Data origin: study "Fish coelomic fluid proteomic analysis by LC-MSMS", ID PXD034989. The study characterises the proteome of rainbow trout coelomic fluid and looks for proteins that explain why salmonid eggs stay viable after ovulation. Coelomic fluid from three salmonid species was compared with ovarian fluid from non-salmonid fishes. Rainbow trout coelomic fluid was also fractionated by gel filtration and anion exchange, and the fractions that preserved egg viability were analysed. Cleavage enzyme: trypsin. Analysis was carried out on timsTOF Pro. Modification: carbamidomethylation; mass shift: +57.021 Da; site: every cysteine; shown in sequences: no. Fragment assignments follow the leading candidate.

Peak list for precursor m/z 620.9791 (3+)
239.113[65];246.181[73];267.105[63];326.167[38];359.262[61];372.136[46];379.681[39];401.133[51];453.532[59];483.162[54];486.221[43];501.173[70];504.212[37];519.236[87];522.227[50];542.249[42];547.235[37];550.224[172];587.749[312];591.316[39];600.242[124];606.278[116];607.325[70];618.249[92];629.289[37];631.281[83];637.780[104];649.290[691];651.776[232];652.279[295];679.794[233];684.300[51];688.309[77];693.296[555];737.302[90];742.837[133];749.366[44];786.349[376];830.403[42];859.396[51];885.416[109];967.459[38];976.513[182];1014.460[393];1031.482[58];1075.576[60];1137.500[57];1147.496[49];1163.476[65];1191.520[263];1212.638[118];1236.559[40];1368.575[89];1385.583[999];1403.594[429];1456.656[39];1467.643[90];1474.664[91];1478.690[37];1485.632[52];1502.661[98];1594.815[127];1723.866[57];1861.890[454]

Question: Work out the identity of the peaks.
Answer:
m/z 239.113: a2
m/z 246.181: y2
m/z 267.105: b2
m/z 326.167: int(PEV)
m/z 359.262: y3
m/z 522.227: a5
m/z 550.224: b5
m/z 587.749: b10^2
m/z 631.281: b6-18
m/z 649.290: b6
m/z 651.776: b11^2
m/z 652.279: b11^2 iso1
m/z 693.296: b12-18^2
m/z 786.349: b7
m/z 885.416: b8
m/z 976.513: y8
m/z 1014.460: b9
m/z 1075.576: y9
m/z 1212.638: y10
m/z 1385.583: b12-18
m/z 1403.594: b12
m/z 1474.664: a13
m/z 1485.632: b13-17
m/z 1502.661: b13
m/z 1594.815: y14
m/z 1723.866: y15

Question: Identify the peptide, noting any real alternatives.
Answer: HEGPEVHVECQTVIVK
Probability: 0.99

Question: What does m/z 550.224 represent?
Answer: At m/z 550.224 the ion is b5, which denotes the first 5 residues (HEGPE), charge 1+.

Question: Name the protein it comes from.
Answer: Kininogen 1 (A0A8C1X0I0, Cyprinus carpio), residues 240 to 255 (not unique: other genes encoding it, 1).

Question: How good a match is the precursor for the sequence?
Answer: The calculated m/z comes out at 620.9806, for an error of -2.4 ppm.